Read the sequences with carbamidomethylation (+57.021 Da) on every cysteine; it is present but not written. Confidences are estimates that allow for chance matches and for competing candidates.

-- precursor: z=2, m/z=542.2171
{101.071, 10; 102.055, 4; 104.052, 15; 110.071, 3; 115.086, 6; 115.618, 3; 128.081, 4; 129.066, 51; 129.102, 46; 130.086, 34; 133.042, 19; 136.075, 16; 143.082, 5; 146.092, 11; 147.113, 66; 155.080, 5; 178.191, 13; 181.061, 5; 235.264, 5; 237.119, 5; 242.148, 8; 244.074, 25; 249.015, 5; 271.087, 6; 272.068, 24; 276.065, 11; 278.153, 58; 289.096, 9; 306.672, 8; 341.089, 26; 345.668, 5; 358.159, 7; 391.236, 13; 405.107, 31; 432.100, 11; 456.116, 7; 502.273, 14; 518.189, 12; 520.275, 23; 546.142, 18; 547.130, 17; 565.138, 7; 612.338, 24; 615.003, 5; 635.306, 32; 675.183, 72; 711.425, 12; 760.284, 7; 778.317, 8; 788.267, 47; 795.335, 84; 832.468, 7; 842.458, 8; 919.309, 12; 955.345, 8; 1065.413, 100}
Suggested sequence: QCCDEIMK
Probability correct: 0.99
Modified residues: only the fixed ones
Calculated monoisotopic mass: 1082.4195 Da
Matched intensity: 65%
Order not fixed by the main ion series: Q1-C2
Identified fragments: y1 at 147.113; y2 at 278.153; y3 at 391.236; y4 at 520.275; y5 at 635.306; y6 at 795.335; b2 at 289.096; y1-H2O at 129.102; y1-NH3 at 130.086; y4-H2O at 502.273; y6-NH3 at 778.317; b2-H2O at 271.087; b2-NH3 at 272.068; b3-NH3 at 432.100; b4-H2O at 546.142; b4-NH3 at 547.130; b5-H2O at 675.183; b6-H2O at 788.267; b7-H2O at 919.309; a1 at 101.071; int(CD) at 276.065; int(DEI) at 358.159; int(CDE) at 405.107; int(CDEI) at 518.189; int(CCDE) at 565.138; E immonium at 102.055; M immonium at 104.052; C(cam) immonium at 133.042

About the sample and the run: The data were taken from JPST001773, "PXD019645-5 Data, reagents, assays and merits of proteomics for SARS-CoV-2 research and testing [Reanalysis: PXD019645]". Digestion of the proteins employed trypsin. MS/MS acquired on Orbitrap Fusion Lumos.